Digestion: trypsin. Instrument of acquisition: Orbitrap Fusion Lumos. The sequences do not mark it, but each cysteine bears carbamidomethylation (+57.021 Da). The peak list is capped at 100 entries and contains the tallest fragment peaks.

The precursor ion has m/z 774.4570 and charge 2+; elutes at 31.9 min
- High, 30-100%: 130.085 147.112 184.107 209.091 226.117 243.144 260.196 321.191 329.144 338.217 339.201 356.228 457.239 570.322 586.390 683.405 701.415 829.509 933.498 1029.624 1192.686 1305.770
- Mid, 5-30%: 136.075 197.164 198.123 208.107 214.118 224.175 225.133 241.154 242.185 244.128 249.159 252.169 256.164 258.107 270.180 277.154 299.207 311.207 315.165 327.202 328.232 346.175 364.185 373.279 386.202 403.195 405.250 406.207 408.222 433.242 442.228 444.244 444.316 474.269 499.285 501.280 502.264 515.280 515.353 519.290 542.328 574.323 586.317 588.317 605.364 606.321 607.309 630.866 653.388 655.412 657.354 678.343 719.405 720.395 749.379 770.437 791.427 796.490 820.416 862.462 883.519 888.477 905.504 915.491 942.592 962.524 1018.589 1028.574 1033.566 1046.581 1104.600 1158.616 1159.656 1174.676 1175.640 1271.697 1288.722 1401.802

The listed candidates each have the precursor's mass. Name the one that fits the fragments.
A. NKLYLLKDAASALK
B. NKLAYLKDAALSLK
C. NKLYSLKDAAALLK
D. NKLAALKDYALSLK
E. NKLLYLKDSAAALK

Candidate C.

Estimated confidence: 0.99
Fragment matches: 147.112: y1, 260.196: y2, 373.279: y3, 444.316: y4, 515.353: y5, 586.390: y6, 701.415: y7, 829.509: y8, 942.592: y9, 1029.624: y10, 1192.686: y11, 1305.770: y12, 653.388: y12²⁺, 243.144: b2, 356.228: b3, 519.290: b4, 606.321: b5, 719.405: b6, 962.524: b8, 1033.566: b9, 1104.600: b10, 1175.640: b11, 588.317: b11²⁺, 1288.722: b12, 1401.802: b13, 130.085: y1-NH3, 242.185: y2-H2O, 683.405: y7-H2O, 1174.676: y11-H2O, 225.133: b2-H2O, 226.117: b2-NH3, 338.217: b3-H2O, 339.201: b3-NH3, 501.280: b4-H2O, 502.264: b4-NH3, 1158.616: b11-NH3, 1271.697: b12-NH3, 328.232: a3, 214.118: internal AAA, 244.128: internal KD, 249.159: internal LY-CO, 256.164: internal AAL, 258.107: internal DAA, 277.154: internal LY, 315.165: internal KDA, 327.202: internal AAAL, 329.144: internal DAAA, 346.175: internal LYS-H2O, 364.185: internal LYS, 386.202: internal KDAA, 405.250: internal KLY, 444.244: internal SLKD, 136.075: imm. Y